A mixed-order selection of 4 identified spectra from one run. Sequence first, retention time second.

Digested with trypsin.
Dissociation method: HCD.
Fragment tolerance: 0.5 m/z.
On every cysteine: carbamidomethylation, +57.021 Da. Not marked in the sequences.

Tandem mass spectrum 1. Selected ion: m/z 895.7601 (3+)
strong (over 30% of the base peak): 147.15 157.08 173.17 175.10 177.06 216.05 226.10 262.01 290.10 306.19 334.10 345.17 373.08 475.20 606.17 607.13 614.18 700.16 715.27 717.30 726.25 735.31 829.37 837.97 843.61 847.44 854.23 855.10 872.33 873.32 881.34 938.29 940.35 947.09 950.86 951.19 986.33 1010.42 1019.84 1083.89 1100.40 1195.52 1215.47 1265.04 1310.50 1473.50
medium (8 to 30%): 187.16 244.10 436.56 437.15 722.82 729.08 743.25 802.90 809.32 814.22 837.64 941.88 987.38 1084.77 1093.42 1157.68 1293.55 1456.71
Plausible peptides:
1) (+43.01)-LSQEFHSLEDKLDLDHKSEEDK: probable, 85%
Assigned peaks:
m/z 872.33: y7+ or b7+
m/z 607.13: y5+
m/z 216.05: a2+
m/z 1019.84: y17++
m/z 1215.47: y10+
m/z 1100.40: y9+
m/z 157.08: b1+
m/z 1265.04: y21++
m/z 262.01: y2+
m/z 950.86: y16++
m/z 147.15: y1+
m/z 735.31: y6+
m/z 244.10: b2+
m/z 722.82: b18+++
m/z 436.56: b7++ or y7++
m/z 1157.68: y19++
m/z 941.88: y16-H2O++
m/z 1093.42: y18++
m/z 1456.71: y12+
m/z 729.08: y12++ or y18+++
Retention time: 71.1 min

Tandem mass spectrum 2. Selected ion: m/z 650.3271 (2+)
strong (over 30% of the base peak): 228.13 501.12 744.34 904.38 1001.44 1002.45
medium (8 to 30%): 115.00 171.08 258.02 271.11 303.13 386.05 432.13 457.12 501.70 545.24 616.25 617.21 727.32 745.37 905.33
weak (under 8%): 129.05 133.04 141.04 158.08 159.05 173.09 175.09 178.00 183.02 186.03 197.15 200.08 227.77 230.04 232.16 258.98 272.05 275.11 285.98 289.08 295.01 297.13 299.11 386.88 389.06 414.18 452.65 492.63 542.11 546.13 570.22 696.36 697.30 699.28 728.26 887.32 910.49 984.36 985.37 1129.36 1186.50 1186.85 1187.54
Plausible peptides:
1) LGGAPCQALEAGR: secure, 99%
Assigned peaks:
m/z 1001.44: y9+
m/z 1002.45: y9+ 13C
m/z 228.13: b3+
m/z 904.38: y8+
m/z 501.12: y9++
m/z 744.34: y7+
m/z 616.25: y6+
m/z 545.24: y5+
m/z 271.11: a4+
m/z 303.13: y3+
m/z 171.08: b2+
m/z 432.13: y4+
m/z 905.33: y8+ 13C
m/z 745.37: y7+ 13C
m/z 727.32: y7-NH3+ or a8+
m/z 617.21: y6+ 13C
m/z 299.11: b4+
m/z 175.09: y1+
m/z 232.16: y2+
m/z 984.36: y9-NH3+
m/z 1186.50: y12+
m/z 887.32: y8-NH3+
m/z 158.08: y1-NH3+
m/z 452.65: y8++
m/z 546.13: y5+ 13C
m/z 985.37: y9-NH3+ 13C
m/z 200.08: a3+
m/z 414.18: y4-H2O+
Retention time: 36.0 min

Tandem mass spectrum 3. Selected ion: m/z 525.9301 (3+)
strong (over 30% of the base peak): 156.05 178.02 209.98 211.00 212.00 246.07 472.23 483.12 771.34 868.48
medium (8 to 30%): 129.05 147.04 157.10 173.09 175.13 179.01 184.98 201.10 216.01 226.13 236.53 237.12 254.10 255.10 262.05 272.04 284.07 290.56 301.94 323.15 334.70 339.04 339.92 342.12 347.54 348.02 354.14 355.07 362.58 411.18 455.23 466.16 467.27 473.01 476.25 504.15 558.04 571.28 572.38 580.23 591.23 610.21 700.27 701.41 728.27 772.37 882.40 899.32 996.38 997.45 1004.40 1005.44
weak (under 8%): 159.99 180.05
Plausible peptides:
1) PQEAGPPQAEVPEAR: secure, 99%
Assigned peaks:
m/z 472.23: y4+
m/z 483.12: b5+
m/z 771.34: y7+
m/z 178.02: b3++
m/z 246.07: y2+
m/z 580.23: b6+
m/z 571.28: y5+
m/z 226.13: b2+
m/z 700.27: y6+
m/z 455.23: y4-NH3+ or a5+
m/z 175.13: y1+
m/z 466.16: b5-NH3+
m/z 882.40: y8-NH3+
m/z 996.38: y9+
m/z 772.37: y7+ 13C
m/z 572.38: y5+ 13C
m/z 355.07: b3+
m/z 339.04: b7++
m/z 997.45: y9+ 13C
Retention time: 33.0 min

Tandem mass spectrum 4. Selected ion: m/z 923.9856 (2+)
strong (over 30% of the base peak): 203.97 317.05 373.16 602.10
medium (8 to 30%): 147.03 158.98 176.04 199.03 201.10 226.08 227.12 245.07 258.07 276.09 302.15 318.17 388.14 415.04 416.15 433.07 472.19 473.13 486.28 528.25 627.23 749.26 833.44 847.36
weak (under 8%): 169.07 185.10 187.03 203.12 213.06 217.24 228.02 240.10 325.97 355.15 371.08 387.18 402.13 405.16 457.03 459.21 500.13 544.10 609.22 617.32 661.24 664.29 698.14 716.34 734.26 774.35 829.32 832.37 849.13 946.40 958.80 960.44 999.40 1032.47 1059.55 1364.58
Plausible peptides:
1) (+43.01)-CLVGEFVSDVLLVPEK: probable, 90%
Assigned peaks:
m/z 373.16: y3+
m/z 317.05: b2+
m/z 203.97: b1+
m/z 602.10: b5+
m/z 472.19: y4+
m/z 416.15: b3+
m/z 176.04: a1+
m/z 473.13: b4+
m/z 749.26: b6+
m/z 276.09: y2+
m/z 147.03: y1+
m/z 388.14: a3+
m/z 258.07: y2-H2O+
m/z 999.40: y9+
m/z 716.34: y13++
m/z 355.15: y3-H2O+
m/z 1032.47: b9-H2O+
m/z 500.13: y9++
Retention time: 106.7 min